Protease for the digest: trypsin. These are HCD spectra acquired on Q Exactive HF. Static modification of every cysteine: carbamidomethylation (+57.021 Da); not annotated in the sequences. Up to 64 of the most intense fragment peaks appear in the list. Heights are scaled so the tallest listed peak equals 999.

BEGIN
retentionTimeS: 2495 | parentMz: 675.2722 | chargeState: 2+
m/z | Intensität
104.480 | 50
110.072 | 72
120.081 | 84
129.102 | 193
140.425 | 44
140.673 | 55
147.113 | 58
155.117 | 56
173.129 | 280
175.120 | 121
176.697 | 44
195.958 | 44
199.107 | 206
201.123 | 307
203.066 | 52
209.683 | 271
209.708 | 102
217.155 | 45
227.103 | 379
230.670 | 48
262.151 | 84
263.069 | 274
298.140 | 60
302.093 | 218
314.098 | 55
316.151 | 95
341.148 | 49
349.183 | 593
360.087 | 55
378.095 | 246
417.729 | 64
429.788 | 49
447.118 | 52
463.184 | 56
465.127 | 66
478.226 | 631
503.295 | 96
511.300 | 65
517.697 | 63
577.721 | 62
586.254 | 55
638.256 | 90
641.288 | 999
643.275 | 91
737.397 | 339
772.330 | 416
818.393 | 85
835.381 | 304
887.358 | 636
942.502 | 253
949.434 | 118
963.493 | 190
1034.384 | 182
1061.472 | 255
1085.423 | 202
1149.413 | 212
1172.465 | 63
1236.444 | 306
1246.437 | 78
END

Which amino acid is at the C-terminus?
R, arginine.

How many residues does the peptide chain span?
Residue count: 11.

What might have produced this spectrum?
LSDM[Oxidation]DMYESSR [99%]

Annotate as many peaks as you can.
| m/z | ion |
|---|---|
| 173.129 | a2 |
| 175.120 | y1 |
| 201.123 | b2 |
| 203.066 | internal SD |
| 262.151 | y2 |
| 263.069 | internal DM[Oxidation] |
| 298.140 | b3-H2O |
| 316.151 | b3 |
| 349.183 | y3 |
| 378.095 | internal DM[Oxidation]D |
| 463.184 | b4 |
| 465.127 | internal SDM[Oxidation]D |
| 478.226 | y4 |
| 517.697 | y8^2 |
| 641.288 | y5 |
| 643.275 | precursor-CH4SO^2 |
| 772.330 | y6 |
| 887.358 | y7 |
| 1034.384 | y8 |
| 1085.423 | y9-CH4SO |
| 1149.413 | y9 |
| 1236.444 | y10 |